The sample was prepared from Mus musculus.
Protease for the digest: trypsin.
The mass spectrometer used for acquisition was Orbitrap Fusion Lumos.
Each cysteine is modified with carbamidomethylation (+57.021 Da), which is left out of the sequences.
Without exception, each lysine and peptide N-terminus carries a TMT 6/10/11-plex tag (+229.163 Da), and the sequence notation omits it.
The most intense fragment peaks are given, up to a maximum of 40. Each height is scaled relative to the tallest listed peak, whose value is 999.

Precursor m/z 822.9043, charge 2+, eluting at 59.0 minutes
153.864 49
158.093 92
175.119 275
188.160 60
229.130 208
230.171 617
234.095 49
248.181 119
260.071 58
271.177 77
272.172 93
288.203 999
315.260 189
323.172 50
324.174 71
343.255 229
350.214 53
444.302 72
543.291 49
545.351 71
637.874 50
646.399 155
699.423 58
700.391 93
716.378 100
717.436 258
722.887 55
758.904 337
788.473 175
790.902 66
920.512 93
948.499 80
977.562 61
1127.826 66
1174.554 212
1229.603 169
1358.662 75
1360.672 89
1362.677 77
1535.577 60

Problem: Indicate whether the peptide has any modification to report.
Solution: Yes, the peptide carries oxidation on M8 and oxidation on M9.

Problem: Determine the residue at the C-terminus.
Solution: R = arginine.

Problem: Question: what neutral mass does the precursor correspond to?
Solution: First m/z − 1.00728, then × 2: 1643.794 Da.

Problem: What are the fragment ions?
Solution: y1 175.119; y2 288.203; b1 343.255; b2 444.302; b3 545.351; b4 646.399; b5 717.436; b6 788.473; b7 948.499; y1-NH3 158.093; y2-NH3 271.177; b5-H2O 699.423; a1 315.260; a7 920.512; precursor-CH4SO 2+ 790.902; intact tag 230.171

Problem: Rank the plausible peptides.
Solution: ITTTAACM[+15.9949]M[+15.9949]DLR, 99%

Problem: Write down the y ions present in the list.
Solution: y1 and y2.